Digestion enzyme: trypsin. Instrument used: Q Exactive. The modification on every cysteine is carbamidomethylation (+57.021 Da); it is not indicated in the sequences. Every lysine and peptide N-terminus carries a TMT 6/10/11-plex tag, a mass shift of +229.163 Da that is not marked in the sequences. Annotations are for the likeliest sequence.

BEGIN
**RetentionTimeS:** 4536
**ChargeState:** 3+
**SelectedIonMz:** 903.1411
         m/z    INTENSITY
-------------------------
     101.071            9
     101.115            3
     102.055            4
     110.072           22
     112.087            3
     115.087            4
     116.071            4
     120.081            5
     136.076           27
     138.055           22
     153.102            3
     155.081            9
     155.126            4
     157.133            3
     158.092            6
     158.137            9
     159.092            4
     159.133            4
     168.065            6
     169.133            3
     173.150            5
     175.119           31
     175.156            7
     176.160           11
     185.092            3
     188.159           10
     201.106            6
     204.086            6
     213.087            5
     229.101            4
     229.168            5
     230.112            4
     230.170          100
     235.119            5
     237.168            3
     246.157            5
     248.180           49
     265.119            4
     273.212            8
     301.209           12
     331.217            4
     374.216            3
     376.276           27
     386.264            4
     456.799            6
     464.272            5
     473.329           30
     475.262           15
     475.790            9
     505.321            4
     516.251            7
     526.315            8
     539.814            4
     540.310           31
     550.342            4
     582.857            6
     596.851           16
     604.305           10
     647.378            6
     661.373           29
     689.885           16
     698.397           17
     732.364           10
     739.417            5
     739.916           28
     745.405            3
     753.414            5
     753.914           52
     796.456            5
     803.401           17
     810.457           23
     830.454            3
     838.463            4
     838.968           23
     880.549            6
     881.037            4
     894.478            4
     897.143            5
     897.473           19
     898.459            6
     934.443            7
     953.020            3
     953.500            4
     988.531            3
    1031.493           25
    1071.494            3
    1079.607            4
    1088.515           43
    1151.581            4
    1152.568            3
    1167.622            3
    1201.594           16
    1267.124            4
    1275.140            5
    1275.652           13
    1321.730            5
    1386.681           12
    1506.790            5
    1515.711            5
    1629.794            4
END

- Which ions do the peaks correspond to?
  230.17,intact tag
753.91,b(9)^2+
1088.52,y(10)
540.31,b(5)^2+
175.12,y(1)
661.37,b(7)^2+
136.08,imm Y
1031.49,y(9)
810.46,b(10)^2+
838.97,b(11)^2+
897.47,prec-NH3^3+
803.40,y(7)
596.85,b(6)^2+
1201.59,y(11)
689.89,b(8)^2+
475.26,y(4)
301.21,b(1)
1386.68,y(13)
732.36,y(6)
604.31,y(5)
101.07,imm Q
155.08,internal GP
475.79,b(4)^2+
273.21,a(1)
516.25,y(9)^2+
934.44,y(8)
201.11,internal PM-CO
158.09,y(1)-NH3
1321.73,b(7)
464.27,b(2)
897.14,prec-H2O^3+
246.16,y(2)
1515.71,y(14)
102.06,imm E
229.10,internal PM
230.11,internal TQ
1079.61,b(5)
953.02,b(13)^2+
830.45,b(11)-NH3^2+
745.41,b(9)-NH3^2+
1071.49,y(10)-NH3
988.53,b(14)^2+
112.09,imm R-NH3
374.22,y(3)

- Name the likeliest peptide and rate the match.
  AYKEELEGQLGPMAQETQAR (prob. 99%)

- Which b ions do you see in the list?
  b1, b2, b4, b5, b6, b7, b8, b9, b10, b11, b13 and b14.

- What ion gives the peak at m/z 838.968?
  The signal at m/z 838.968 corresponds to b(11)^2+, namely the first 11 residues (AYKEELEGQLG), charge 2+.